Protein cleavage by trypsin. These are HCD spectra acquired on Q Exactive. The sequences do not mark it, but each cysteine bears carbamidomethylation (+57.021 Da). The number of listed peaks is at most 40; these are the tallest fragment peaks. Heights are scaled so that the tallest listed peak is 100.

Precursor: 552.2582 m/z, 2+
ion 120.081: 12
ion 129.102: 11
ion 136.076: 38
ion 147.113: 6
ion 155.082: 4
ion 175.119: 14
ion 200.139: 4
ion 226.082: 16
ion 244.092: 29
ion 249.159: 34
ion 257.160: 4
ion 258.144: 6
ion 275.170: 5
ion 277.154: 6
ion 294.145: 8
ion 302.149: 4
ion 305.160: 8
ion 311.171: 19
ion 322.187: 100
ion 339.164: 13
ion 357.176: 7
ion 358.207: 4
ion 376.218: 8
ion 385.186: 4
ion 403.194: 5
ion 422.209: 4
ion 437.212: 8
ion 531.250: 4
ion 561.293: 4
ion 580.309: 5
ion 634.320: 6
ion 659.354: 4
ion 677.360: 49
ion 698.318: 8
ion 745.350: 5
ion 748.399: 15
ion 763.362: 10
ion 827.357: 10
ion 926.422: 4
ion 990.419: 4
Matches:
#1 LYEFEM(+15.99)QK - near certain
PTMs: oxidation on M6
Formula: C50H74N10O16S
Intensity explained: 34%
Order taken from the database: F4-E5
Peaks accounted for:
ion 120.081: 12 = imm. F
ion 129.102: 11 = y1-18
ion 136.076: 38 = imm. Y
ion 147.113: 6 = y1
ion 155.082: 4 = ?
ion 175.119: 14 = ?
ion 200.139: 4 = ?
ion 226.082: 16 = ?
ion 244.092: 29 = ?
ion 249.159: 34 = a2
ion 257.160: 4 = y2-18
ion 258.144: 6 = y2-17
ion 275.170: 5 = y2
ion 277.154: 6 = b2
ion 294.145: 8 = ?
ion 302.149: 4 = ?
ion 305.160: 8 = ?
ion 311.171: 19 = ?
ion 322.187: 100 = ?
ion 339.164: 13 = ?
ion 357.176: 7 = ?
ion 358.207: 4 = y3-64
ion 376.218: 8 = ?
ion 385.186: 4 = ?
ion 403.194: 5 = ?
ion 422.209: 4 = y3
ion 437.212: 8 = ?
ion 531.250: 4 = ?
ion 561.293: 4 = ?
ion 580.309: 5 = ?
ion 634.320: 6 = y5-64
ion 659.354: 4 = ?
ion 677.360: 49 = ?
ion 698.318: 8 = y5
ion 745.350: 5 = ?
ion 748.399: 15 = ?
ion 763.362: 10 = y6-64
ion 827.357: 10 = y6
ion 926.422: 4 = y7-64
ion 990.419: 4 = y7